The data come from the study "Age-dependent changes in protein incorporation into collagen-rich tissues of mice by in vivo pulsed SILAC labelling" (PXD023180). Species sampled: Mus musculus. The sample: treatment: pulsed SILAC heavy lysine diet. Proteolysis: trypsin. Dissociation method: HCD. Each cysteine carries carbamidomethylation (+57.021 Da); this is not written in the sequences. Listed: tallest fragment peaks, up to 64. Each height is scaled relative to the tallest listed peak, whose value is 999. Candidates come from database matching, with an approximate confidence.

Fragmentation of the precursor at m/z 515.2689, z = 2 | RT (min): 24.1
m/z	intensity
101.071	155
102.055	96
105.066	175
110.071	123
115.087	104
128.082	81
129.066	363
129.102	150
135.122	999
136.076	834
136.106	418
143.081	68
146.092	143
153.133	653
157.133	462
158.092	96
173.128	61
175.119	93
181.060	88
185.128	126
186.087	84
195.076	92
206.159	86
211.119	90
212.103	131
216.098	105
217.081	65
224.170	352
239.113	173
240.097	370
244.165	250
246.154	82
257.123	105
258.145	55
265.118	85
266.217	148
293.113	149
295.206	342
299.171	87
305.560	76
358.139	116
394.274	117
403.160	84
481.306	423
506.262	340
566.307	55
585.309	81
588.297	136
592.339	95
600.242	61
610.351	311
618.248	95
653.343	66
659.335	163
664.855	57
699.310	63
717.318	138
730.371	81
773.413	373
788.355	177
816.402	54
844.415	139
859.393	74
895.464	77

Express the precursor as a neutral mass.
Neutral mass = 2 × (m/z − 1.00728) = 1028.523 Da.

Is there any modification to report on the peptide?
Yes, this peptide carries a heavy SILAC label on K9.

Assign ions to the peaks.
153.13: y1+, 224.17: y2+, 295.21: y3+, 394.27: y4+, 481.31: y5+, 610.35: y6+, 773.41: y7+, 257.12: b2+, 135.12: y1-H2O+, 136.11: y1-NH3+, 206.16: y2-H2O+, 592.34: y6-H2O+, 239.11: b2-H2O+, 240.10: b2-NH3+, 403.16: b3-NH3+, 618.25: b5-H2O+, 717.32: b6-H2O+, 788.36: b7-H2O+, 859.39: b8-H2O+, 101.07: a1+, 506.26: precursor-H2O++, 115.09: int AA-CO, 143.08: int AA, 217.08: int ES, 258.15: int SVA, 265.12: int YE-CO, 293.11: int YE, 102.06: imm E, 136.08: imm Y

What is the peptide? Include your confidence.
  QQYESVAAK[Label:13C(6)]: 99%

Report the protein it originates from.
Vimentin (Vim, P20152), residues 274 to 282.

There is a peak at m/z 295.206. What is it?
Identity of m/z 295.206: y3+ - the last 3 residues (AAK), charge 1+.

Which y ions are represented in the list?
y1, y2, y3, y4, y5, y6 and y7.